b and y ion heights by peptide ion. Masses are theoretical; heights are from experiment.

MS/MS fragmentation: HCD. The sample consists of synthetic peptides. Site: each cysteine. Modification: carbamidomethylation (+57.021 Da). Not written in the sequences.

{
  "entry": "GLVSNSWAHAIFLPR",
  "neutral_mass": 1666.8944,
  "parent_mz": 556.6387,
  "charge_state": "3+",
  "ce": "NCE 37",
  "peakList": [[171.113, 51.2, "b2"], [175.119, 21.0, "y1"], [270.181, 4.3, "b3"], [272.172, 34.3, "y2"], [385.256, 14.1, "y3"], [427.256, 33.2, "y7^2+"], [532.324, 36.7, "y4"], [555.814, 4.4, "y9^2+"], [599.330, 17.3, "y10^2+"], [645.408, 53.4, "y5"], [656.352, 6.2, "y11^2+"], [699.867, 37.6, "y12^2+"], [716.445, 97.4, "y6"], [749.402, 4.1, "y13^2+"], [853.504, 100.0, "y7"], [924.541, 76.6, "y8"], [1110.621, 17.9, "y9"], [1197.653, 6.3, "y10"]]
}

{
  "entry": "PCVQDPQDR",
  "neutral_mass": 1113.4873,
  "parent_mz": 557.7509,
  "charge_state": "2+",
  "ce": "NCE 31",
  "peakList": [[175.119, 13.0, "y1"], [258.091, 59.8, "b2"], [357.159, 20.4, "b3"], [485.218, 8.7, "b4"], [509.225, 11.5, "y8^2+"], [515.257, 100.0, "y4"], [600.245, 31.9, "b5"], [630.284, 19.1, "y5"], [758.343, 40.6, "y6"], [857.411, 50.9, "y7"], [940.383, 2.6, "b8"], [1017.442, 29.6, "y8"]]
}

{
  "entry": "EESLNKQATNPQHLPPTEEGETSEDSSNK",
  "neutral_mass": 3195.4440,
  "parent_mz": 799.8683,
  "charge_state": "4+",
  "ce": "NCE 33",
  "peakList": [[147.113, 8.7, "y1"], [259.092, 22.4, "b2"], [261.156, 16.8, "y2"], [346.124, 8.6, "b3"], [348.188, 20.3, "y3"], [434.188, 16.6, "y8^2+"], [435.220, 37.7, "y4"], [459.209, 8.1, "b4"], [550.247, 49.6, "y5"], [558.270, 4.2, "b10^2+"], [679.289, 46.5, "y6"], [701.346, 5.3, "b6"], [739.355, 18.1, "b13^2+"], [766.321, 100.0, "y7"], [777.368, 5.0, "b21^3+"], [795.897, 32.2, "b14^2+"], [803.839, 9.6, "y15^2+"], [829.405, 5.0, "b7"], [844.424, 6.4, "b15^2+"], [867.369, 92.2, "y8"], [900.442, 15.0, "b8"], [943.474, 12.7, "b17^2+"], [996.412, 18.4, "y9"], [1001.490, 4.9, "b9"], [1007.995, 24.3, "b18^2+"], [1053.433, 36.9, "y10"], [1072.516, 7.2, "b19^2+"], [1098.488, 8.8, "y20^2+"], [1101.027, 8.6, "b20^2+"], [1115.533, 13.7, "b10"], [1182.476, 10.1, "y11"], [1590.787, 22.6, "b14"]]
}

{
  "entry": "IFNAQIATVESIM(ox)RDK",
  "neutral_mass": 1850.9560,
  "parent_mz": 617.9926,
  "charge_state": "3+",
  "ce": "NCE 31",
  "peakList": [[147.113, 25.4, "y1"], [261.160, 34.4, "b2"], [262.140, 4.6, "y2"], [565.276, 4.9, "y4"], [583.298, 21.2, "y10^2+"], [639.840, 20.1, "y11^2+"], [703.869, 21.2, "y12^2+"], [739.388, 30.6, "y13^2+"], [765.392, 25.0, "y6"], [796.409, 100.0, "y14^2+"], [869.943, 38.6, "y15^2+"], [894.435, 21.1, "y7"], [993.503, 15.2, "y8"], [1094.551, 21.7, "y9"], [1165.588, 34.6, "y10"], [1278.672, 7.3, "y11"]]
}

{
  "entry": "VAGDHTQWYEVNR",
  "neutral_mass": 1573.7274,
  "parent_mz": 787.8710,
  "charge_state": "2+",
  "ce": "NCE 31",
  "peakList": [[171.113, 15.3, "b2"], [175.119, 33.1, "y1"], [289.162, 20.7, "y2"], [388.230, 23.3, "y3"], [480.220, 30.0, "b5"], [517.273, 22.2, "y4"], [581.268, 21.8, "b6"], [616.794, 50.9, "y9^2+"], [680.336, 49.8, "y5"], [702.818, 45.3, "y11^2+"], [709.326, 14.6, "b7"], [738.337, 64.2, "y12^2+"], [866.416, 85.8, "y6"], [895.406, 12.1, "b8"], [994.474, 70.9, "y7"], [1058.469, 11.3, "b9"], [1095.522, 100.0, "y8"], [1187.512, 8.9, "b10"], [1232.581, 13.4, "y9"], [1404.629, 21.9, "y11"]]
}

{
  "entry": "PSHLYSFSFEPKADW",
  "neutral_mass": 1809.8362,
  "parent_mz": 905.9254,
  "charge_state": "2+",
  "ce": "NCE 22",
  "peakList": [[185.092, 1.2, "b2"], [205.097, 4.5, "y1"], [320.124, 3.2, "y2"], [322.151, 25.4, "b3"], [391.161, 2.4, "y3"], [435.235, 47.2, "b4"], [519.256, 4.5, "y4"], [598.298, 35.3, "b5"], [616.309, 96.3, "y5"], [646.801, 2.3, "b11^2+"], [685.330, 14.1, "b6"], [710.848, 10.9, "b12^2+"], [745.352, 14.2, "y6"], [745.354, 14.2, "y12^2+"], [746.367, 42.7, "b13^2+"], [803.880, 100.0, "b14^2+"], [813.883, 51.4, "y13^2+"], [832.399, 16.3, "b7"], [857.399, 14.7, "y14^2+"], [892.420, 10.2, "y7"], [919.431, 9.0, "b8"], [979.452, 18.1, "y8"], [1066.499, 9.7, "b9"], [1126.520, 11.6, "y9"], [1195.542, 54.5, "b10"], [1213.552, 23.7, "y10"], [1292.595, 0.9, "b11"], [1376.616, 29.0, "y11"], [1420.690, 1.5, "b12"], [1489.700, 10.4, "y12"], [1491.727, 1.1, "b13"]]
}

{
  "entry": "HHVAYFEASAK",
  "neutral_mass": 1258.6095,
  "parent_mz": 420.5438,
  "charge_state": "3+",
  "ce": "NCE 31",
  "peakList": [[147.113, 90.2, "y1"], [218.150, 25.8, "y2"], [223.119, 9.3, "b4^2+"], [275.125, 64.3, "b2"], [305.182, 29.8, "y3"], [374.194, 41.7, "b3"], [376.219, 53.3, "y4"], [445.231, 100.0, "b4"], [505.262, 80.8, "y5"], [608.294, 57.0, "b5"], [652.330, 58.9, "y6"], [755.362, 13.1, "b6"]]
}

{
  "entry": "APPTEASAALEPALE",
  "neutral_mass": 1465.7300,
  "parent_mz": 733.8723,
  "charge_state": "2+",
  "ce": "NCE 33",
  "peakList": [[148.060, 38.0, "y1"], [169.097, 82.1, "b2"], [261.145, 74.9, "y2"], [266.150, 1.6, "b3"], [332.182, 5.4, "y3"], [367.198, 2.1, "b4"], [429.234, 100.0, "y4"], [496.240, 37.2, "b5"], [558.277, 5.0, "y5"], [567.277, 13.3, "b6"], [654.309, 19.3, "b7"], [725.346, 40.8, "b8"], [796.384, 46.4, "b9"], [909.468, 32.8, "b10"], [1038.510, 57.6, "b11"], [1135.563, 2.8, "b12"], [1206.600, 14.2, "b13"]]
}